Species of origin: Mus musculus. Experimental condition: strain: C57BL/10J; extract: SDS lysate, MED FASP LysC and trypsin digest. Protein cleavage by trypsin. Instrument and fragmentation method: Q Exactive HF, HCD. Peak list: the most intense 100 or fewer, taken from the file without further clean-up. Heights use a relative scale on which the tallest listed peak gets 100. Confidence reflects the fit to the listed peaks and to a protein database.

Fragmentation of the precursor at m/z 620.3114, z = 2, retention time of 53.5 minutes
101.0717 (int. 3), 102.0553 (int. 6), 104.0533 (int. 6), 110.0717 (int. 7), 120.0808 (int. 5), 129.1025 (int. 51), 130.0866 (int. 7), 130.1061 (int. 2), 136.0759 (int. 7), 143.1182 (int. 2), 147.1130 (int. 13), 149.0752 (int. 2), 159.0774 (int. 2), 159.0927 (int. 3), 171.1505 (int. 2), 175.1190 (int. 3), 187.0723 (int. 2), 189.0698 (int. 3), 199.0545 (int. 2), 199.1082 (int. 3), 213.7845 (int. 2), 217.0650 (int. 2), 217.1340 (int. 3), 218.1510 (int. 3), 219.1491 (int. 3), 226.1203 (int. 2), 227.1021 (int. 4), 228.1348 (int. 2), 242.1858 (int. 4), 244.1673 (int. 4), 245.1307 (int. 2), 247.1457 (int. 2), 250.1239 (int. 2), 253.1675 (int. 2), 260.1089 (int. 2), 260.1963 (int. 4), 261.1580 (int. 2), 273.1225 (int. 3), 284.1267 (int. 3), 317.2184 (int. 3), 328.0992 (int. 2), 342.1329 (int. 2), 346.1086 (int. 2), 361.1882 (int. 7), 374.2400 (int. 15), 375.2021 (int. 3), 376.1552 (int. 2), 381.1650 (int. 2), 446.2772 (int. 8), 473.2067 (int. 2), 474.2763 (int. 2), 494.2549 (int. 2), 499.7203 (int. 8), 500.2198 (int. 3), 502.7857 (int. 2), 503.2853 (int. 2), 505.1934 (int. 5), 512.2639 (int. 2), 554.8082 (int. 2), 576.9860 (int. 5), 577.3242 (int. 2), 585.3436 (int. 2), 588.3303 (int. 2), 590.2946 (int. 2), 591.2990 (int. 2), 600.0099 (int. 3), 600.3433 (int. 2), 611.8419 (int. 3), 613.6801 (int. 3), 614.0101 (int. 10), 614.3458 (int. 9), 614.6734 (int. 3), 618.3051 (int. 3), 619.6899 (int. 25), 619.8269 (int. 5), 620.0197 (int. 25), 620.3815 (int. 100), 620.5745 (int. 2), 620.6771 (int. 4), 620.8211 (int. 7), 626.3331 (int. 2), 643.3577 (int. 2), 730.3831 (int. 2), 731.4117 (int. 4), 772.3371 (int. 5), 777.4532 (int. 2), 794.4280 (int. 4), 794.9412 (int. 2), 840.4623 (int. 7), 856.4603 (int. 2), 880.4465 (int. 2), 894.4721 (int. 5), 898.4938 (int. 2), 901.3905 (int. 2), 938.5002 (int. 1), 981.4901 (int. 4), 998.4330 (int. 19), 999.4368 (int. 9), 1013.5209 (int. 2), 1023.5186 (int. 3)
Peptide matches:
1. LKPEYDIMCK, 99%
Mods: none
Elemental formula: C55H90N12O16S2
Calculated mass: 1238.6039 Da
Cleavages seen: 7 of 9
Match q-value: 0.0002
Protein match: Obg-like ATPase 1 (Ola1, Q9CZ30)
Residues: 179-188
Taxon: Mus musculus
Fragment ions: 147.11 is y1+ +K, 250.12 is y2+ +C, 381.17 is y3+ +M, 494.25 is y4+ +I, 772.34 is y6+ +YD, 901.39 is y7+ +E, 998.43 is y8+ +P, 499.72 is y8++, 242.19 is b2+ +LK, 129.10 is y1-H2O+, 130.09 is y1-NH3+, 102.06 is imm E, 104.05 is imm M, 136.08 is imm Y, 130.11 is y1-H2O+ M+1, 500.22 is y8++ M+1, 999.44 is y8+ M+1